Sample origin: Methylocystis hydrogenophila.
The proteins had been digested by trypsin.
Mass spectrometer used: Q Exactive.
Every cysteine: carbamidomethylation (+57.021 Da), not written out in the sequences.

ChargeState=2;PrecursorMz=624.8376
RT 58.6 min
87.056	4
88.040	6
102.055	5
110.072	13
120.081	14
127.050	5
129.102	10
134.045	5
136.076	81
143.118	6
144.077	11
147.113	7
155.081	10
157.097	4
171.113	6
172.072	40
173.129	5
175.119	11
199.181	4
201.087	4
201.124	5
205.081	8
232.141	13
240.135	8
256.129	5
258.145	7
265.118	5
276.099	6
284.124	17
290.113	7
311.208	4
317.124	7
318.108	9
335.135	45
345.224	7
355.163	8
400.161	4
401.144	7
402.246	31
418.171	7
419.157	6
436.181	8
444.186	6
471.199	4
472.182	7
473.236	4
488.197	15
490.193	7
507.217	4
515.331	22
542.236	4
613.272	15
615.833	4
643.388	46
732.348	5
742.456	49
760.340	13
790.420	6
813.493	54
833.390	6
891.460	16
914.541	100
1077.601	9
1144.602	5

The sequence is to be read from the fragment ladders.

The 2+ precursor ion, m/z 624.8376, has neutral mass 1247.661 Da.

y series, C-terminal residue first, counted from water plus a proton (19.018):
y1 175.119: +156.101 = R
y2 232.141: +57.022 = G
y3 345.224: +113.083 = L/I
y4 402.246: +57.022 = G
y5 515.331: +113.085 = L/I
y6 643.388: +128.057 = Q
y7 742.456: +99.068 = V
y8 813.493: +71.037 = A
y9 914.541: +101.048 = T
y10 1077.601: +163.060 = Y
From: last y ion; to: whole peptide (MH+); difference: 171.07 = possibly G + N (order not shown)

Beginning at a proton (1.007), read the b ions from the N-terminus:
b2 172.072: +171.065 = possibly G + N (order not shown)
b3 335.135: +163.063 = Y
b4 436.181: +101.046 = T
b5 507.217: +71.036 = A

Combined: {171.065}YTAVQLGLGR. These steps give only the mass of each gap. L stands for leucine or isoleucine, which have the same mass.

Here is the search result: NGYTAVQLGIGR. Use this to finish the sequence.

Gap 171.065 -> NG (171.064)
Whole peptide: calculated 1247.662 Da, measured 1247.661.

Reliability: 99%
Interpreted peaks:
* 87.06 = a1+
* 136.08 = imm(Y)
* 143.12 = AV-CO internal
* 144.08 = a2+
* 171.11 = AV internal
* 172.07 = b2+
* 175.12 = y1+
* 232.14 = y2+
* 265.12 = YT internal
* 317.12 = b3-H2O+
* 318.11 = b3-NH3+
* 335.14 = b3+
* 345.22 = y3+
* 402.25 = y4+
* 418.17 = b4-H2O+
* 419.16 = b4-NH3+
* 436.18 = b4+
* 490.19 = b5-NH3+
* 507.22 = b5+
* 515.33 = y5+
* 615.83 = parent-H2O++
* 643.39 = y6+
* 742.46 = y7+
* 813.49 = y8+
* 914.54 = y9+
* 1077.60 = y10+